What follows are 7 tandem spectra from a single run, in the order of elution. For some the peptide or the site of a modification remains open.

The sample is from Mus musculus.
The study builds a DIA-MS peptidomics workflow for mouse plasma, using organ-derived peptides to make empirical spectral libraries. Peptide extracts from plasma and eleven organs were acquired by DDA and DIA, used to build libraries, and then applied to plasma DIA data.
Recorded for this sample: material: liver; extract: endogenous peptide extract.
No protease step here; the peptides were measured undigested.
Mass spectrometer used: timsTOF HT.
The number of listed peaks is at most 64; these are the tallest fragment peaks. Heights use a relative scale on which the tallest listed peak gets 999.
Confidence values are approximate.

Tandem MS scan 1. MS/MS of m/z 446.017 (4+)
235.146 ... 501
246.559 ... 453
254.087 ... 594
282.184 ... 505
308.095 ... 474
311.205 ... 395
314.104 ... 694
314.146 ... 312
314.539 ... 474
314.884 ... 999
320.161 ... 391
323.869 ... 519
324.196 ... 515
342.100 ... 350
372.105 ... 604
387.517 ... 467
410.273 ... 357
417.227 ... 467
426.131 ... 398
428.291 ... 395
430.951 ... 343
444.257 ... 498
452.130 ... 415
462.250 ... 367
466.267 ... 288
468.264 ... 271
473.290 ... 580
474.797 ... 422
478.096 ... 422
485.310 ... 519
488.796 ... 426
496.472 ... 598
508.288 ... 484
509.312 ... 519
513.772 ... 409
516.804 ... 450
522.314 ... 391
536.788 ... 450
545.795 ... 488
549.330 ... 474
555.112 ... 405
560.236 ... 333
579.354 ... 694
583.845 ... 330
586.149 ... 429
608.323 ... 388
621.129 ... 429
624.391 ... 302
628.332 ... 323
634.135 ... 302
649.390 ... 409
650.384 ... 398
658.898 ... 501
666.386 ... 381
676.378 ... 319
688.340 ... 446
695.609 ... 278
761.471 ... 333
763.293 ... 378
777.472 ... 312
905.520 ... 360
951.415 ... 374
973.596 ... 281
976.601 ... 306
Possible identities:
* KSLRKYLPESLKVYG 0.90
Mods: none
Calculated mass: 1780.0247 Da
Share of listed intensity explained: 13%
Backbone bonds with an ion: 4 of 14
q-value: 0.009
Source protein: Glycine N-acyltransferase (Glyat, Q91XE0)
Protein's organism: Mus musculus
Residues whose order the peaks leave open: K1-R4, K5-E9, K12-G15
Fragment ions:
235.146 ... 501 = unknown
246.559 ... 453 = unknown
254.087 ... 594 = unknown
282.184 ... 505 = unknown
308.095 ... 474 = unknown
311.205 ... 395 = b3-H2O+
314.104 ... 694 = unknown
314.146 ... 312 = unknown
314.539 ... 474 = unknown
314.884 ... 999 = unknown
320.161 ... 391 = y3-H2O+
323.869 ... 519 = unknown
324.196 ... 515 = unknown
342.100 ... 350 = unknown
372.105 ... 604 = unknown
387.517 ... 467 = unknown
410.273 ... 357 = unknown
417.227 ... 467 = unknown
426.131 ... 398 = unknown
428.291 ... 395 = unknown
430.951 ... 343 = unknown
444.257 ... 498 = unknown
452.130 ... 415 = unknown
462.250 ... 367 = unknown
466.267 ... 288 = y4+
468.264 ... 271 = unknown
473.290 ... 580 = unknown
474.797 ... 422 = unknown
478.096 ... 422 = unknown
485.310 ... 519 = b4+
488.796 ... 426 = unknown
496.472 ... 598 = unknown
508.288 ... 484 = unknown
509.312 ... 519 = unknown
513.772 ... 409 = unknown
516.804 ... 450 = unknown
522.314 ... 391 = unknown
536.788 ... 450 = unknown
545.795 ... 488 = unknown
549.330 ... 474 = b9-H2O++
555.112 ... 405 = unknown
560.236 ... 333 = unknown
579.354 ... 694 = y5+
583.845 ... 330 = unknown
586.149 ... 429 = unknown
608.323 ... 388 = unknown
621.129 ... 429 = unknown
624.391 ... 302 = unknown
628.332 ... 323 = unknown
634.135 ... 302 = unknown
649.390 ... 409 = b11-H2O++
650.384 ... 398 = unknown
658.898 ... 501 = unknown
666.386 ... 381 = y6+
676.378 ... 319 = unknown
688.340 ... 446 = unknown
695.609 ... 278 = unknown
761.471 ... 333 = unknown
763.293 ... 378 = unknown
777.472 ... 312 = unknown
905.520 ... 360 = unknown
951.415 ... 374 = unknown
973.596 ... 281 = unknown
976.601 ... 306 = unknown

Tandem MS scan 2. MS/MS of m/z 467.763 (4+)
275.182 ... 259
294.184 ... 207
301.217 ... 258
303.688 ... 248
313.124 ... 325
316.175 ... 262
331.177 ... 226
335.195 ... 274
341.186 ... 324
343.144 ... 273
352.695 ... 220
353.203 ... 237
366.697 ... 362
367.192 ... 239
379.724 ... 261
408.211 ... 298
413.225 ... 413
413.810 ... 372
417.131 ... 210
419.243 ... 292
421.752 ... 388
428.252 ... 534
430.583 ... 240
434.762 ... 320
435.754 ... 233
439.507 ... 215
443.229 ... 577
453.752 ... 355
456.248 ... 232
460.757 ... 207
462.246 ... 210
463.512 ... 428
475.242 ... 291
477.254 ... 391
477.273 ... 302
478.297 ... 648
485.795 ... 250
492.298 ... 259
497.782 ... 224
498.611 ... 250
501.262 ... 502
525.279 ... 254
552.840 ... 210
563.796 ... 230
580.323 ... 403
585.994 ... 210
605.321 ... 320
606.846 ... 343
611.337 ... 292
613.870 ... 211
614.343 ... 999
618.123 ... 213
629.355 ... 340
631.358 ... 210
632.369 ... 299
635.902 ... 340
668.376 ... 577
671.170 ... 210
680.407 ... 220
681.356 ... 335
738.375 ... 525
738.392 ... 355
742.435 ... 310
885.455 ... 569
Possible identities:
* LGRTWKGAIFGGFKSKD 0.90
Mods: none
Calculated mass: 1867.0105 Da
Share of listed intensity explained: 27%
Backbone bonds with an ion: 7 of 16
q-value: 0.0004
Source protein: Alcohol dehydrogenase 1 (Adh1, P00329)
Protein's organism: Mus musculus
Residues whose order the peaks leave open: L1-W5, G7-A8, G12-F13, K14-D17
Fragment ions:
275.182 ... 259 = unknown
294.184 ... 207 = unknown
301.217 ... 258 = unknown
303.688 ... 248 = unknown
313.124 ... 325 = unknown
316.175 ... 262 = unknown
331.177 ... 226 = unknown
335.195 ... 274 = unknown
341.186 ... 324 = y6++
343.144 ... 273 = unknown
352.695 ... 220 = unknown
353.203 ... 237 = unknown
366.697 ... 362 = unknown
367.192 ... 239 = unknown
379.724 ... 261 = unknown
408.211 ... 298 = unknown
413.225 ... 413 = unknown
413.810 ... 372 = unknown
417.131 ... 210 = unknown
419.243 ... 292 = unknown
421.752 ... 388 = unknown
428.252 ... 534 = unknown
430.583 ... 240 = unknown
434.762 ... 320 = unknown
435.754 ... 233 = b8++
439.507 ... 215 = unknown
443.229 ... 577 = y8++
453.752 ... 355 = unknown
456.248 ... 232 = unknown
460.757 ... 207 = unknown
462.246 ... 210 = unknown
463.512 ... 428 = p-NH3++++
475.242 ... 291 = unknown
477.254 ... 391 = unknown
477.273 ... 302 = y4+
478.297 ... 648 = unknown
485.795 ... 250 = unknown
492.298 ... 259 = b9++
497.782 ... 224 = unknown
498.611 ... 250 = unknown
501.262 ... 502 = internal-GRTW
525.279 ... 254 = unknown
552.840 ... 210 = unknown
563.796 ... 230 = y11++
580.323 ... 403 = unknown
585.994 ... 210 = unknown
605.321 ... 320 = unknown
606.846 ... 343 = unknown
611.337 ... 292 = unknown
613.870 ... 211 = unknown
614.343 ... 999 = b5+
618.123 ... 213 = unknown
629.355 ... 340 = unknown
631.358 ... 210 = unknown
632.369 ... 299 = unknown
635.902 ... 340 = unknown
668.376 ... 577 = unknown
671.170 ... 210 = unknown
680.407 ... 220 = unknown
681.356 ... 335 = y6+
738.375 ... 525 = y7+
738.392 ... 355 = unknown
742.435 ... 310 = b6+
885.455 ... 569 = y8+

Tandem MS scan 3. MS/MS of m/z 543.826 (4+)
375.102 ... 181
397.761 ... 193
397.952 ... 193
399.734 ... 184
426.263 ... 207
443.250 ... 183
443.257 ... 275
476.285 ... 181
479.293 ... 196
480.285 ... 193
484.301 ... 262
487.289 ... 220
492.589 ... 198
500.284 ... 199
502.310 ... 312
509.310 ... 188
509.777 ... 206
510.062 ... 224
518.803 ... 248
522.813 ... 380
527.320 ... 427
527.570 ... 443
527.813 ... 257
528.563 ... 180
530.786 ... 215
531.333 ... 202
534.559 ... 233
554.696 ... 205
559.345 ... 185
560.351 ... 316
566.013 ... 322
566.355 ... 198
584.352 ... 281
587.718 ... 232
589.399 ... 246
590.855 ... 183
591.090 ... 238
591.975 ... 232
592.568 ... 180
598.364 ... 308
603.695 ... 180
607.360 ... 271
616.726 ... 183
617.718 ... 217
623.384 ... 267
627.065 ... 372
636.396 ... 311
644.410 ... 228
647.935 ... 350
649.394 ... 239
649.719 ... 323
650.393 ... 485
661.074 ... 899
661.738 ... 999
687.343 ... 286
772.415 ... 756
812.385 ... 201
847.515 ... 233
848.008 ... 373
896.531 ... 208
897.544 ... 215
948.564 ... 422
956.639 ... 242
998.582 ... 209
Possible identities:
* RSAVLNMLRRLDRIRFR 0.55
* AGKLLHAKAEVGRKLPAAEGVG 0.05
* none of these 0.40
Another sequence also explains some of the peaks.
Fragment ions, taking the likeliest candidate:
375.102 ... 181 = unknown
397.761 ... 193 = unknown
397.952 ... 193 = unknown
399.734 ... 184 = unknown
426.263 ... 207 = unknown
443.250 ... 183 = b8++
443.257 ... 275 = unknown
476.285 ... 181 = unknown
479.293 ... 196 = y7-H2O++
480.285 ... 193 = unknown
484.301 ... 262 = unknown
487.289 ... 220 = unknown
492.589 ... 198 = unknown
500.284 ... 199 = unknown
502.310 ... 312 = unknown
509.310 ... 188 = b5-H2O+
509.777 ... 206 = unknown
510.062 ... 224 = unknown
518.803 ... 248 = unknown
522.813 ... 380 = unknown
527.320 ... 427 = b5+
527.570 ... 443 = unknown
527.813 ... 257 = unknown
528.563 ... 180 = unknown
530.786 ... 215 = unknown
531.333 ... 202 = unknown
534.559 ... 233 = unknown
554.696 ... 205 = unknown
559.345 ... 185 = unknown
560.351 ... 316 = unknown
566.013 ... 322 = unknown
566.355 ... 198 = y8++
584.352 ... 281 = unknown
587.718 ... 232 = unknown
589.399 ... 246 = unknown
590.855 ... 183 = unknown
591.090 ... 238 = unknown
591.975 ... 232 = unknown
592.568 ... 180 = unknown
598.364 ... 308 = unknown
603.695 ... 180 = unknown
607.360 ... 271 = unknown
616.726 ... 183 = unknown
617.718 ... 217 = unknown
623.384 ... 267 = unknown
627.065 ... 372 = unknown
636.396 ... 311 = unknown
644.410 ... 228 = y9++
647.935 ... 350 = unknown
649.394 ... 239 = unknown
649.719 ... 323 = unknown
650.393 ... 485 = unknown
661.074 ... 899 = unknown
661.738 ... 999 = unknown
687.343 ... 286 = unknown
772.415 ... 756 = b7+
812.385 ... 201 = unknown
847.515 ... 233 = unknown
848.008 ... 373 = b14++
896.531 ... 208 = unknown
897.544 ... 215 = unknown
948.564 ... 422 = unknown
956.639 ... 242 = unknown
998.582 ... 209 = unknown

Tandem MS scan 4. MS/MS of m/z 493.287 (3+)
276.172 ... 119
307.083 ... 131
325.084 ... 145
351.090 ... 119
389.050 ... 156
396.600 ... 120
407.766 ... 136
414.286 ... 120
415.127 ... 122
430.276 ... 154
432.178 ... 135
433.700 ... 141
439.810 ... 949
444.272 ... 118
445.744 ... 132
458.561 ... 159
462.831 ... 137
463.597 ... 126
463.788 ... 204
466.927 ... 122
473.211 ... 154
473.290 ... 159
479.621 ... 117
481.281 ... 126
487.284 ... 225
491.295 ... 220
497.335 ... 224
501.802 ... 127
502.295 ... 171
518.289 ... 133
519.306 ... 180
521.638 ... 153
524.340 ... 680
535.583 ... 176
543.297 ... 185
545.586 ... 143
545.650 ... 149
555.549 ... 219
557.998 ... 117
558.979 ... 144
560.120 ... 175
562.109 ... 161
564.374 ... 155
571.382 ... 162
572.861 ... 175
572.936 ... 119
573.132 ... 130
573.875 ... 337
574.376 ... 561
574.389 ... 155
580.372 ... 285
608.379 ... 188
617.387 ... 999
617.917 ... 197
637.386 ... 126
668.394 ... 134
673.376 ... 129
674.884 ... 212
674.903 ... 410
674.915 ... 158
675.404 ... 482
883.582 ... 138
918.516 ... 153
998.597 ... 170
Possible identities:
* (+42.01)-SDSVILRSVKKFG 0.90
Mods: acetylation on the N-terminus
Calculated mass: 1476.8300 Da
Share of listed intensity explained: 25%
Backbone bonds with an ion: 4 of 12
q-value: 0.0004
Source protein: Bile salt export pump (Abcb11, Q9QY30)
Protein's organism: Mus musculus
Residues whose order the peaks leave open: I5-G13
Fragment ions:
276.172 ... 119 = unknown
307.083 ... 131 = unknown
325.084 ... 145 = unknown
351.090 ... 119 = unknown
389.050 ... 156 = unknown
396.600 ... 120 = unknown
407.766 ... 136 = unknown
414.286 ... 120 = unknown
415.127 ... 122 = unknown
430.276 ... 154 = unknown
432.178 ... 135 = unknown
433.700 ... 141 = unknown
439.810 ... 949 = unknown
444.272 ... 118 = unknown
445.744 ... 132 = unknown
458.561 ... 159 = unknown
462.831 ... 137 = unknown
463.597 ... 126 = unknown
463.788 ... 204 = unknown
466.927 ... 122 = unknown
473.211 ... 154 = unknown
473.290 ... 159 = unknown
479.621 ... 117 = unknown
481.281 ... 126 = unknown
487.284 ... 225 = p-H2O+++
491.295 ... 220 = unknown
497.335 ... 224 = unknown
501.802 ... 127 = unknown
502.295 ... 171 = unknown
518.289 ... 133 = unknown
519.306 ... 180 = unknown
521.638 ... 153 = unknown
524.340 ... 680 = y9++
535.583 ... 176 = unknown
543.297 ... 185 = unknown
545.586 ... 143 = unknown
545.650 ... 149 = unknown
555.549 ... 219 = unknown
557.998 ... 117 = unknown
558.979 ... 144 = unknown
560.120 ... 175 = unknown
562.109 ... 161 = unknown
564.374 ... 155 = unknown
571.382 ... 162 = unknown
572.861 ... 175 = unknown
572.936 ... 119 = unknown
573.132 ... 130 = unknown
573.875 ... 337 = y10++
574.376 ... 561 = unknown
574.389 ... 155 = unknown
580.372 ... 285 = unknown
608.379 ... 188 = y11-H2O++
617.387 ... 999 = y11++
617.917 ... 197 = unknown
637.386 ... 126 = unknown
668.394 ... 134 = unknown
673.376 ... 129 = unknown
674.884 ... 212 = unknown
674.903 ... 410 = y12++
674.915 ... 158 = unknown
675.404 ... 482 = y12++ iso1
883.582 ... 138 = unknown
918.516 ... 153 = unknown
998.597 ... 170 = unknown

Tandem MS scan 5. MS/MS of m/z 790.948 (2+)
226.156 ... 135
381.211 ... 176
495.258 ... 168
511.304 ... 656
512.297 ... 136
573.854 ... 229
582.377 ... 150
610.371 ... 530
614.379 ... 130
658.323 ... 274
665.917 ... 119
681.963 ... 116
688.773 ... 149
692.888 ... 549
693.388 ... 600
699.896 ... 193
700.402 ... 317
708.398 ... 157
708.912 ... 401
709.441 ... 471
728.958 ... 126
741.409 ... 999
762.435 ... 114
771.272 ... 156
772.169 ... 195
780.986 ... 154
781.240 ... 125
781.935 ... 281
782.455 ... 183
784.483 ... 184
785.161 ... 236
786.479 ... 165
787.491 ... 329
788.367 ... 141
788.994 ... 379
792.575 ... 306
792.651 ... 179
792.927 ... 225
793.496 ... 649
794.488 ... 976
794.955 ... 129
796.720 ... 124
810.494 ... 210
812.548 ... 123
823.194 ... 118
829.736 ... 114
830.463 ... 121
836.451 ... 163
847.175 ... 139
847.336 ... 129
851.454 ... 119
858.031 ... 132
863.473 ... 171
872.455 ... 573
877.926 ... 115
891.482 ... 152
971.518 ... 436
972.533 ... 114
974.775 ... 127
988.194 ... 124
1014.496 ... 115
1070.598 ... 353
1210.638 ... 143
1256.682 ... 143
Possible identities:
* VPKWVVTLYNSKF 0.99
Mods: none
Calculated mass: 1579.8762 Da
Share of listed intensity explained: 45%
Backbone bonds with an ion: 11 of 12
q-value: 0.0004
Source protein: Dehydrogenase/reductase SDR family member 1 (Dhrs1, Q99L04)
Protein's organism: Mus musculus
Residues whose order the peaks leave open: S11-K12
Fragment ions:
226.156 ... 135 = unknown
381.211 ... 176 = y3+
495.258 ... 168 = y4+
511.304 ... 656 = b4+
512.297 ... 136 = unknown
573.854 ... 229 = unknown
582.377 ... 150 = a5+
610.371 ... 530 = b5+
614.379 ... 130 = unknown
658.323 ... 274 = y5+
665.917 ... 119 = unknown
681.963 ... 116 = unknown
688.773 ... 149 = unknown
692.888 ... 549 = y11++
693.388 ... 600 = y11++ iso1
699.896 ... 193 = b12-NH3++
700.402 ... 317 = b12-NH3++ iso1
708.398 ... 157 = b12++
708.912 ... 401 = unknown
709.441 ... 471 = b6+
728.958 ... 126 = unknown
741.409 ... 999 = y12++
762.435 ... 114 = unknown
771.272 ... 156 = unknown
772.169 ... 195 = unknown
780.986 ... 154 = unknown
781.240 ... 125 = unknown
781.935 ... 281 = p-H2O++
782.455 ... 183 = unknown
784.483 ... 184 = unknown
785.161 ... 236 = unknown
786.479 ... 165 = unknown
787.491 ... 329 = unknown
788.367 ... 141 = unknown
788.994 ... 379 = unknown
792.575 ... 306 = unknown
792.651 ... 179 = unknown
792.927 ... 225 = unknown
793.496 ... 649 = unknown
794.488 ... 976 = unknown
794.955 ... 129 = unknown
796.720 ... 124 = unknown
810.494 ... 210 = b7+
812.548 ... 123 = unknown
823.194 ... 118 = unknown
829.736 ... 114 = unknown
830.463 ... 121 = unknown
836.451 ... 163 = unknown
847.175 ... 139 = unknown
847.336 ... 129 = unknown
851.454 ... 119 = unknown
858.031 ... 132 = unknown
863.473 ... 171 = unknown
872.455 ... 573 = y7+
877.926 ... 115 = unknown
891.482 ... 152 = unknown
971.518 ... 436 = y8+
972.533 ... 114 = unknown
974.775 ... 127 = unknown
988.194 ... 124 = unknown
1014.496 ... 115 = unknown
1070.598 ... 353 = y9+
1210.638 ... 143 = unknown
1256.682 ... 143 = y10+

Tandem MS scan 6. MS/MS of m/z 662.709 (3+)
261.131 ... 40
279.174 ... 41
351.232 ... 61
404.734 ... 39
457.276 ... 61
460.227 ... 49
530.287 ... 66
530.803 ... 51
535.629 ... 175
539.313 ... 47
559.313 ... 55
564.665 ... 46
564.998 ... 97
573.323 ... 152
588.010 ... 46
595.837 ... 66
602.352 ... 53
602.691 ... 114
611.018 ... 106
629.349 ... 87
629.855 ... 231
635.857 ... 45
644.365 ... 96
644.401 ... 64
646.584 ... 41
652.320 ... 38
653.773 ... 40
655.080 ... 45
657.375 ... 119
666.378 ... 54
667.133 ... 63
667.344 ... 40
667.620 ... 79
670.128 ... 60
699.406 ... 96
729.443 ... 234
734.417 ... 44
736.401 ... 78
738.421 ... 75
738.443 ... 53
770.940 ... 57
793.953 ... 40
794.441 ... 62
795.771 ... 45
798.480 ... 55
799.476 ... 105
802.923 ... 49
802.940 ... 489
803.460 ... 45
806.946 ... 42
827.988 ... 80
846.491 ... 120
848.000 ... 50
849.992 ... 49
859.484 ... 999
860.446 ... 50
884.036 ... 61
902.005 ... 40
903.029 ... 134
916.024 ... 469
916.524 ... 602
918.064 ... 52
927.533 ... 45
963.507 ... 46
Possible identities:
* RPKSFIPSFQVYKLLY 0.90
Mods: none
Calculated mass: 1985.1139 Da
Share of listed intensity explained: 23%
Backbone bonds with an ion: 7 of 15
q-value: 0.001
Source protein: Protein transport protein Sec16B (Sec16b, Q91XT4)
Protein's organism: Mus musculus
Residues whose order the peaks leave open: R1-K3, S4-I6, P7-F9, Y12-L14
Fragment ions:
261.131 ... 40 = unknown
279.174 ... 41 = unknown
351.232 ... 61 = unknown
404.734 ... 39 = unknown
457.276 ... 61 = unknown
460.227 ... 49 = unknown
530.287 ... 66 = unknown
530.803 ... 51 = b9++
535.629 ... 175 = y13+++
539.313 ... 47 = unknown
559.313 ... 55 = unknown
564.665 ... 46 = unknown
564.998 ... 97 = unknown
573.323 ... 152 = unknown
588.010 ... 46 = unknown
595.837 ... 66 = unknown
602.352 ... 53 = unknown
602.691 ... 114 = unknown
611.018 ... 106 = unknown
629.349 ... 87 = y10++
629.855 ... 231 = unknown
635.857 ... 45 = b11-NH3++
644.365 ... 96 = b11++
644.401 ... 64 = unknown
646.584 ... 41 = unknown
652.320 ... 38 = unknown
653.773 ... 40 = unknown
655.080 ... 45 = unknown
657.375 ... 119 = unknown
666.378 ... 54 = unknown
667.133 ... 63 = unknown
667.344 ... 40 = unknown
667.620 ... 79 = unknown
670.128 ... 60 = unknown
699.406 ... 96 = y5+
729.443 ... 234 = b6+
734.417 ... 44 = unknown
736.401 ... 78 = unknown
738.421 ... 75 = unknown
738.443 ... 53 = unknown
770.940 ... 57 = unknown
793.953 ... 40 = unknown
794.441 ... 62 = unknown
795.771 ... 45 = unknown
798.480 ... 55 = y6+
799.476 ... 105 = unknown
802.923 ... 49 = unknown
802.940 ... 489 = y13++
803.460 ... 45 = unknown
806.946 ... 42 = unknown
827.988 ... 80 = unknown
846.491 ... 120 = b14++
848.000 ... 50 = unknown
849.992 ... 49 = unknown
859.484 ... 999 = unknown
860.446 ... 50 = unknown
884.036 ... 61 = unknown
902.005 ... 40 = unknown
903.029 ... 134 = b15++
916.024 ... 469 = unknown
916.524 ... 602 = unknown
918.064 ... 52 = unknown
927.533 ... 45 = unknown
963.507 ... 46 = unknown

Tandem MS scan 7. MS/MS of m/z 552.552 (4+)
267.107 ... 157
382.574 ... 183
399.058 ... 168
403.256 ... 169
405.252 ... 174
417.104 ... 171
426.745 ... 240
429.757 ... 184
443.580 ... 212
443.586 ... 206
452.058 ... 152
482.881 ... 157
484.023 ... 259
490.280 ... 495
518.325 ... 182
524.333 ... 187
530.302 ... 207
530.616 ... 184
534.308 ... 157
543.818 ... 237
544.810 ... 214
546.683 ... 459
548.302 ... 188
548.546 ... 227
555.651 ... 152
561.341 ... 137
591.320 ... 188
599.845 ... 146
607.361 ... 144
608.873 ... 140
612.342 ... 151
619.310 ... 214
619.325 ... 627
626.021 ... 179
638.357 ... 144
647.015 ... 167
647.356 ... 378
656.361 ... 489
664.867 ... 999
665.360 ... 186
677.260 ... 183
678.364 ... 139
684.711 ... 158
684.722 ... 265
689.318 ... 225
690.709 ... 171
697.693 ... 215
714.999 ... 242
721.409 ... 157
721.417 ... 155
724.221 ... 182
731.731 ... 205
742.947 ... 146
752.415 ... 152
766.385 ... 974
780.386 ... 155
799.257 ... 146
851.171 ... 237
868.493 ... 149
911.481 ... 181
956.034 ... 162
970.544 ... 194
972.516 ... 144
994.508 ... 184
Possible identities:
* ARVYEFLDKLDVVRSFLH 0.90
Mods: none
Calculated mass: 2206.1899 Da
Share of listed intensity explained: 37%
Backbone bonds with an ion: 8 of 17
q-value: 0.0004
Source protein: 26S proteasome non-ATPase regulatory subunit 3 (Psmd3, P14685)
Protein's organism: Mus musculus
Residues whose order the peaks leave open: A1-Y4, K9-L10, D11-F16
Fragment ions:
267.107 ... 157 = unknown
382.574 ... 183 = unknown
399.058 ... 168 = unknown
403.256 ... 169 = unknown
405.252 ... 174 = unknown
417.104 ... 171 = unknown
426.745 ... 240 = unknown
429.757 ... 184 = unknown
443.580 ... 212 = y11+++
443.586 ... 206 = unknown
452.058 ... 152 = unknown
482.881 ... 157 = unknown
484.023 ... 259 = unknown
490.280 ... 495 = b4+
518.325 ... 182 = unknown
524.333 ... 187 = unknown
530.302 ... 207 = y13+++
530.616 ... 184 = unknown
534.308 ... 157 = y9-H2O++
543.818 ... 237 = unknown
544.810 ... 214 = unknown
546.683 ... 459 = unknown
548.302 ... 188 = p-NH3++++
548.546 ... 227 = unknown
555.651 ... 152 = unknown
561.341 ... 137 = unknown
591.320 ... 188 = a5+
599.845 ... 146 = unknown
607.361 ... 144 = y10++
608.873 ... 140 = unknown
612.342 ... 151 = unknown
619.310 ... 214 = unknown
619.325 ... 627 = b5+
626.021 ... 179 = unknown
638.357 ... 144 = unknown
647.015 ... 167 = b16+++
647.356 ... 378 = unknown
656.361 ... 489 = y11-NH3++
664.867 ... 999 = y11++
665.360 ... 186 = unknown
677.260 ... 183 = unknown
678.364 ... 139 = unknown
684.711 ... 158 = b17+++
684.722 ... 265 = unknown
689.318 ... 225 = unknown
690.709 ... 171 = unknown
697.693 ... 215 = unknown
714.999 ... 242 = unknown
721.409 ... 157 = y12++
721.417 ... 155 = unknown
724.221 ... 182 = unknown
731.731 ... 205 = unknown
742.947 ... 146 = unknown
752.415 ... 152 = unknown
766.385 ... 974 = b6+
780.386 ... 155 = unknown
799.257 ... 146 = unknown
851.171 ... 237 = unknown
868.493 ... 149 = unknown
911.481 ... 181 = unknown
956.034 ... 162 = unknown
970.544 ... 194 = unknown
972.516 ... 144 = y8+
994.508 ... 184 = b8+